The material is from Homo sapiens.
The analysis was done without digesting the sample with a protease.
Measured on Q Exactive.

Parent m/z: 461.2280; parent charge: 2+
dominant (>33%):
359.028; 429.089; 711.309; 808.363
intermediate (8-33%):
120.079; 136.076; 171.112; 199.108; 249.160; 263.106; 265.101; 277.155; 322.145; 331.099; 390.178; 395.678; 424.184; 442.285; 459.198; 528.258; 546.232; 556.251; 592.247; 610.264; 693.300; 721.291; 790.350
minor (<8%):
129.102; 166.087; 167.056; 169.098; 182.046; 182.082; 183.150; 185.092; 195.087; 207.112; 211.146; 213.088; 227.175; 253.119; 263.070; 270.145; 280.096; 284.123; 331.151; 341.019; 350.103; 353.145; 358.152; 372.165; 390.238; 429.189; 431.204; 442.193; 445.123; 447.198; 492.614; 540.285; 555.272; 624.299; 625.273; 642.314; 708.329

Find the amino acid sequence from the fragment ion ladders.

The precursor at m/z 461.2280 with charge 2+ has a neutral mass of 920.441 Da.

The y ions, taken from the C-terminus, build up from water plus a proton (19.018):
y1 166.087: +147.069 = F
y2 253.119: +87.032 = S
y3 390.178: +137.059 = H
y4 447.198: +57.020 = G
y5 610.264: +163.066 = Y
y6 711.309: +101.045 = T
y7 808.363: +97.054 = P
From the final y ion to the full peptide (MH+): 113.09 = L/I

Peptide matched to the spectrum: IPTYGHSF, computed mass 920.439 Da. The ladders do not distinguish L from I.

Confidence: very high, 99%
Fragment ions: 120.079 (immonium F), 136.076 (immonium Y), 166.087 (y1), 183.150 (a2), 211.146 (b2), 253.119 (y2), 358.152 (int. YGH), 372.165 (y3-H2O), 390.178 (y3), 395.678 (y7-H2O^2+), 429.189 (y4-H2O), 447.198 (y4), 459.198 (int. TYGH), 556.251 (int. PTYGH), 592.247 (y5-H2O), 610.264 (y5), 693.300 (y6-H2O), 711.309 (y6), 790.350 (y7-H2O), 808.363 (y7)